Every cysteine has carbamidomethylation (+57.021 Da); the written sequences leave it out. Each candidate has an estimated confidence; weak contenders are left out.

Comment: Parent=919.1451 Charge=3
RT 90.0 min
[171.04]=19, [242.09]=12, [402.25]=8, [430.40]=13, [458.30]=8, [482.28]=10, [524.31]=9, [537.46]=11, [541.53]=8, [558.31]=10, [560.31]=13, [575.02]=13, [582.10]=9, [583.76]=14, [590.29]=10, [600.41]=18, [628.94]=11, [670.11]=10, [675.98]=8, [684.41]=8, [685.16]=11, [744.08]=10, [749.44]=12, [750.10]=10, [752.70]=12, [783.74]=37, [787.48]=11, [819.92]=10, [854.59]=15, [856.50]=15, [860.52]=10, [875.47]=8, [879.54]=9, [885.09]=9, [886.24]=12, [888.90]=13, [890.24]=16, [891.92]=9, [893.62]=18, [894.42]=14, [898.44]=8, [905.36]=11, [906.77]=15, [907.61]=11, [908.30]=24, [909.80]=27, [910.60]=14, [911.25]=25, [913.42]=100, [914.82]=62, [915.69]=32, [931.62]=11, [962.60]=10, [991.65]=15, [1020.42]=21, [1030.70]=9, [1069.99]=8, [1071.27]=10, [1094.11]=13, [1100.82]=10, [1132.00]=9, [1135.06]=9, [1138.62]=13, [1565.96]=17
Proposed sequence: SGDGLGMVDVSTAPTPAAVLDKLEVNAK
Confidence: 90%
Modifications: none; Calculated mass: 2754.4110 Da; Mass error: +0.9 ppm; Share of listed intensity explained: 21%; Backbone bonds with an ion: 9 of 27; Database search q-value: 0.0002
Fragment annotation:
  560.31 y5
  684.41 y13(2+)
  1565.96 y15
  783.74 y15(2+)
  962.60 y19(2+)
  1020.42 y20(2+)
  1069.99 y21(2+)
  1135.06 y22(2+)
  890.24 y27(3+)
  931.62 b10
  898.44 y8-H2O
  242.09 b3-H2O
  590.29 a7
  600.41 y11(2+) or b7-H2O

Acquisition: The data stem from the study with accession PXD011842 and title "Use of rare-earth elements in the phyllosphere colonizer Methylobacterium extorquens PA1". Species sampled: Methylorubrum extorquens PA1. Experimental condition: strain: PA1; material: bacterial cells; setting: in planta (Arabidopsis thaliana phyllosphere). Protease: trypsin. For these measurements the instrument was Orbitrap Fusion and fragmentation was done by HCD. MS2 resolution: low (0.5 m/z tolerance).